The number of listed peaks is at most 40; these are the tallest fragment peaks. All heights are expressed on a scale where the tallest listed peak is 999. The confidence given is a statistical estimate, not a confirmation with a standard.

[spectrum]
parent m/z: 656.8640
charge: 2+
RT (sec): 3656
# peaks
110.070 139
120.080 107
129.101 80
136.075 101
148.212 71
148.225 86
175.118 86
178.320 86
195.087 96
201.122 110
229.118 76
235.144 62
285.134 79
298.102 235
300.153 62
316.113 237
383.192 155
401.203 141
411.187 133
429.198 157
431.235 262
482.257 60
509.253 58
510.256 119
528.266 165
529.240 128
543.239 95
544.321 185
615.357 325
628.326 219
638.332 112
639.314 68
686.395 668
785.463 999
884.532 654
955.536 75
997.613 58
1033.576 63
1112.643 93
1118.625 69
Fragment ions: 175.12 (y1); 201.12 (internal DI-CO); 229.12 (internal DI); 298.10 (b3-H2O); 300.15 (internal ADI); 316.11 (b3); 401.20 (a4); 411.19 (b4-H2O); 429.20 (b4); 431.24 (y4); 510.26 (b5-H2O); 528.27 (b5); 544.32 (y5); 615.36 (y6); 686.40 (y7); 785.46 (y8); 884.53 (y9); 997.61 (y10); 1112.64 (y11)
Interpretation: Q[+0.9840]ADIVVAAIGQAR (confidence 99%)
Modifications: deamidation on Q1
Calculated monoisotopic mass: 1311.7147 Da
Explained intensity: 70%
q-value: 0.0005
Residues whose order the peaks leave open: Q1-A2, G10-A12

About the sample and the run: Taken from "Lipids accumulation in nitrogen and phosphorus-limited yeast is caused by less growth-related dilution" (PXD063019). The study's record names Yarrowia lipolytica and Rhodotorula toruloides. Sample conditions: strain: IFO0880; material: cells; method: label-free data-dependent acquisition, Orbitrap Fusion Lumos. The peptides result from digestion with trypsin. Fragmented by HCD.